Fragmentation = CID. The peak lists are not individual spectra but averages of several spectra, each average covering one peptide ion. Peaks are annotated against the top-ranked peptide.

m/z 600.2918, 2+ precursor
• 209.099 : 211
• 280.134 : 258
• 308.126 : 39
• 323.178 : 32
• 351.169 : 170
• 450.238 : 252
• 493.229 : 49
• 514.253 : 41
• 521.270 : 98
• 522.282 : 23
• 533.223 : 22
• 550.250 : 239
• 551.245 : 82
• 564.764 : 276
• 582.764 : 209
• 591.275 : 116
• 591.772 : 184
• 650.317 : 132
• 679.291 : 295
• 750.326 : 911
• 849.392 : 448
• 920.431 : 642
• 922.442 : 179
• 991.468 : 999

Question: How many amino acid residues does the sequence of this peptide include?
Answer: The peptide is 13 residues long.

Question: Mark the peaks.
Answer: 209.099 = b2, 280.134 = b3, 323.178 = a4, 351.169 = b4, 450.238 = b5, 493.229 = y5, 521.270 = b6, 522.282 = b6 isotope, 533.223 = y6-NH3, 550.250 = y6, 551.245 = y6 isotope, 564.764 = y12^2, 591.275 = precursor-H2O^2, 591.772 = precursor-NH3^2, 650.317 = b7, 679.291 = y7, 750.326 = y8, 849.392 = y9, 920.431 = y10, 991.468 = y11

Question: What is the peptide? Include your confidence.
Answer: AHAAVAEGGSSSR (very high, 99%)

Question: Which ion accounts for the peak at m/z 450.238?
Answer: The ion observed at m/z 450.238 is b5. It represents the first 5 residues (AHAAV), charge 1+.

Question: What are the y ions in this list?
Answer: y5, y6, y7, y8, y9, y10, y11 and y12.